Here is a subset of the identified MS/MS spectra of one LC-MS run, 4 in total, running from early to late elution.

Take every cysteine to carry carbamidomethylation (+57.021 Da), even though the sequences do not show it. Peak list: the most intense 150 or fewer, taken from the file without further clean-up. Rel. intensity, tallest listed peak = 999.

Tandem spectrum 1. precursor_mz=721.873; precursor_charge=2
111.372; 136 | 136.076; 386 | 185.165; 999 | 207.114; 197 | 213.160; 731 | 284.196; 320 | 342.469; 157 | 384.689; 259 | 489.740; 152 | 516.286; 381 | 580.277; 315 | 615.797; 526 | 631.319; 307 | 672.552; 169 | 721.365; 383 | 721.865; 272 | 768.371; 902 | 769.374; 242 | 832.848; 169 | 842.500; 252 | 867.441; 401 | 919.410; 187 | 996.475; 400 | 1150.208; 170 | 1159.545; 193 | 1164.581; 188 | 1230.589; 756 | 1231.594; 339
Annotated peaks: 136.076 is imm Y | 185.165 is a2 | 213.160 is b2 | 284.196 is b3 | 384.689 is y7++ | 489.740 is y9-H2O++ | 516.286 is y5 | 580.277 is y10++ | 615.797 is y11++ | 631.319 is y6 | 768.371 is y7 | 769.374 is y7 isotope | 867.441 is y8 | 996.475 is y9 | 1159.545 is y10 | 1230.589 is y11 | 1231.594 is y11 isotope
Ranked matches:
* IVAYEVHDNGIGR (confidence 99%)
Modified residues: none; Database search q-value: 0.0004; Residues the ladder does not order: I1-V2, N9-R13

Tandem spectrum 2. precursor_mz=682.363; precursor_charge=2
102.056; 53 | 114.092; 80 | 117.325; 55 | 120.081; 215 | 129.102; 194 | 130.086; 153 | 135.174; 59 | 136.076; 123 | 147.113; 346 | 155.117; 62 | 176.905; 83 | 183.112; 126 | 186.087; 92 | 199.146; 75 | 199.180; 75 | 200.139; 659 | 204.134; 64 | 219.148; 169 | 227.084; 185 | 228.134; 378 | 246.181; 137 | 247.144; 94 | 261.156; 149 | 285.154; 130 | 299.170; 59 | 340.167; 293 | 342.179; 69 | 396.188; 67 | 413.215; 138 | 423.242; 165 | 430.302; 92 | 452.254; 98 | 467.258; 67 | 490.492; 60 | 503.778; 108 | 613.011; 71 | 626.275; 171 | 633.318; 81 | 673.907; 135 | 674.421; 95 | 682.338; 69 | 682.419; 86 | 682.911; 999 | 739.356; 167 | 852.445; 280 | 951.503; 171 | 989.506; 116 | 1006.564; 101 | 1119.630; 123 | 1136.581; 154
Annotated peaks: 129.102 is y1-H2O | 130.086 is y1-NH3 | 136.076 is imm Y | 147.113 is y1 | 186.087 is int(NA) | 200.139 is a2 | 228.134 is b2 | 261.156 is y2 | 285.154 is int(NAV) | 299.170 is int(LNA) | 342.179 is b3 | 396.188 is b4-NH3 | 413.215 is b4 | 467.258 is y8-H2O++ | 626.275 is y5 | 739.356 is y6 | 852.445 is y7 | 951.503 is y8 | 1136.581 is y10
Ranked matches:
* NLNAVILSDYNK (confidence 99%)
Modified residues: none; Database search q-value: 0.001; Residues the ladder does not order: N1-L2, S8-Y10

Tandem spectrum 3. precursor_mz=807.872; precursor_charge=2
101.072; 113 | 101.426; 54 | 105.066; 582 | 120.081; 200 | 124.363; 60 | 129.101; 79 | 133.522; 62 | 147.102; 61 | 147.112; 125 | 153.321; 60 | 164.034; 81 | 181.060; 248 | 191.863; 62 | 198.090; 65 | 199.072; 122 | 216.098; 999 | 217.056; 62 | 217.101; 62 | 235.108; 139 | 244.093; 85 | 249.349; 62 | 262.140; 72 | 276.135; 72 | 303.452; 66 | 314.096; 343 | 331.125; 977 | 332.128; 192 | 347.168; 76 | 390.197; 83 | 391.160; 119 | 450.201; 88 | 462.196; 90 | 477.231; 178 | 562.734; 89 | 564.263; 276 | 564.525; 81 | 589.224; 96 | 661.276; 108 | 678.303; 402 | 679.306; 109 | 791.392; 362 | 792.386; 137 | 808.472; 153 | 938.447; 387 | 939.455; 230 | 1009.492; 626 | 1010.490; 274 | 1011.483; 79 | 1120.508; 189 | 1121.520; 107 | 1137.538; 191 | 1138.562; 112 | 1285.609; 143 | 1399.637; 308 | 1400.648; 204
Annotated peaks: 101.072 is imm Q | 120.081 is imm F | 129.101 is y1-H2O | 147.112 is y1 | 198.090 is b2-H2O | 199.072 is b2-NH3 | 216.098 is b2 | 217.101 is b2 isotope | 244.093 is int(QD) | 262.140 is y2 | 276.135 is int(FQ) | 314.096 is b3-NH3 | 331.125 is b3 | 332.128 is b3 isotope | 347.168 is int(FQA) | 390.197 is y3 | 391.160 is int(QDF) | 462.196 is int(DFQA) | 477.231 is y4 | 564.263 is y5 | 589.224 is b5-NH3 | 661.276 is y6-NH3 | 678.303 is y6 | 679.306 is y6 isotope | 791.392 is y7 | 938.447 is y8 | 939.455 is y8 isotope | 1009.492 is y9 | 1010.490 is y9 isotope | 1120.508 is b10-H2O | 1121.520 is b10-H2O isotope | 1137.538 is y10 | 1399.637 is y12 | 1400.648 is y12 isotope
Ranked matches:
* SQDFQAFLNSSQDK (confidence 99%)
Modified residues: none; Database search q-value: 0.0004; Residues the ladder does not order: S1-Q2

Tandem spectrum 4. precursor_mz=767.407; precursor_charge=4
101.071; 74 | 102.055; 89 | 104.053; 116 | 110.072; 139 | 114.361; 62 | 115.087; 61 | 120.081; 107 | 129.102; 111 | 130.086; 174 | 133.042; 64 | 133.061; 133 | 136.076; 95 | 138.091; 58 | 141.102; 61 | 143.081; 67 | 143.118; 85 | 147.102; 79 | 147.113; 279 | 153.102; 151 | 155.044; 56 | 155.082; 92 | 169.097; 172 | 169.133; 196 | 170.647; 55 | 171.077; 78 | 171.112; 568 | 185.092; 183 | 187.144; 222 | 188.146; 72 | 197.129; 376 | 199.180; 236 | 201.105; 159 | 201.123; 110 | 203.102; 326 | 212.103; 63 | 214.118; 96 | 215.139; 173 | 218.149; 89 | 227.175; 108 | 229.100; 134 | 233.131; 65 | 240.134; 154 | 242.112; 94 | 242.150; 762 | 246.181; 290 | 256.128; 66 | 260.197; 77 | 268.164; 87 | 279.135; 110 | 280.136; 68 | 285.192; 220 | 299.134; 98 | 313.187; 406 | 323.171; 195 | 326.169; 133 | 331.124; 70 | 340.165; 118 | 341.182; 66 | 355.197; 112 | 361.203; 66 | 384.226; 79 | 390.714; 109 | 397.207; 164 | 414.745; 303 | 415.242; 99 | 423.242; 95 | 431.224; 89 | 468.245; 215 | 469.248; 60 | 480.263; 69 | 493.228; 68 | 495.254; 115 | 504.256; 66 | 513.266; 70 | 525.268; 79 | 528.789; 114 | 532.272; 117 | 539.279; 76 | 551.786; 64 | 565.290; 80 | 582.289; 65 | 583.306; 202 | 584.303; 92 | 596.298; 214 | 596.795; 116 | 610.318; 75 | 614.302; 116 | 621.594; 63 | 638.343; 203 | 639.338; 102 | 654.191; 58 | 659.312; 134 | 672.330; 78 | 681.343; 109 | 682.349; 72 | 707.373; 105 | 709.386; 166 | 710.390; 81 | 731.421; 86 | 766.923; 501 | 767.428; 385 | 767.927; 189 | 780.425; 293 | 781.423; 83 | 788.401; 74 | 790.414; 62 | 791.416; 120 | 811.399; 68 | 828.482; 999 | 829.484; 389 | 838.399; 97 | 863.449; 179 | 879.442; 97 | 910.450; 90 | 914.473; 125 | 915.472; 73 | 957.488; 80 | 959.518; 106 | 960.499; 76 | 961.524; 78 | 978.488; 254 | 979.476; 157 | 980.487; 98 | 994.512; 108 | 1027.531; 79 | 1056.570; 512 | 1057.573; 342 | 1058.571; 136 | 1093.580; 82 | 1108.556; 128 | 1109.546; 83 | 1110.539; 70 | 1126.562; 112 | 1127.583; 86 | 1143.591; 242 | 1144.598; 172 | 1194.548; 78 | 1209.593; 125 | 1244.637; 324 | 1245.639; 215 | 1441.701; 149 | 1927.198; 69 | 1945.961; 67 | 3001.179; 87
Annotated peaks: 102.055 is imm E | 104.053 is imm M | 115.087 is int(AA-CO) | 129.102 is y1-H2O | 130.086 is y1-NH3 | 141.102 is int(AP-CO) | 143.081 is int(AA) | 143.118 is a2 | 147.113 is y1 | 153.102 is b2-H2O | 155.082 is int(PG) | 169.097 is int(AP) | 169.133 is int(PV-CO) | 171.112 is b2 | 185.092 is int(SP) | 187.144 is int(TI-CO) | 188.146 is int(TI-CO) isotope | 197.129 is int(PV) | 199.180 is int(IL-CO) | 201.105 is int(PM-CO) | 201.123 is int(SI) | 203.102 is int(TT) | 214.118 is int(AAA) | 215.139 is int(TI) | 227.175 is int(IL) | 229.100 is int(PM) | 240.134 is int(AAP) | 242.112 is int(PGS) | 242.150 is b3 | 246.181 is y2 | 268.164 is int(APV) | 285.192 is a4 | 313.187 is b4 | 326.169 is int(PVE) | 341.182 is int(PAAT) | 355.197 is int(PGSI) | 361.203 is y3 | 397.207 is int(APVE) | 414.745 is y8++ | 468.245 is int(PVEAA) | 469.248 is int(PVEAA) isotope | 480.263 is y9++ | 513.266 is int(PAATAT) | 528.789 is y10++ | 583.306 is int(PGSILD) | 638.343 is b7 | 709.386 is b8 | 710.390 is b8 isotope | 731.421 is y7 | 780.425 is b9 | 781.423 is b9 isotope | 828.482 is y8 | 829.484 is y8 isotope | 879.442 is y18-NH3++ | 959.518 is y9 | 1056.570 is y10 | 1057.573 is y10 isotope | 1058.571 is y10 2nd isotope | 1126.562 is y11-NH3 | 1143.591 is y11 | 1144.598 is y11 isotope | 1244.637 is y12 | 1245.639 is y12 isotope
Ranked matches:
* VAAAPVEAAPAATATTGGTTITSPMPGSILDVK (confidence 90%)
Modified residues: none; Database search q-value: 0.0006; Residues the ladder does not order: V1-A2, P5-E7, P10-I21, G27-L30

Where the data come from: Proteins were subjected to digestion with trypsin. Recorded with HCD fragmentation (instrument: Q Exactive HF).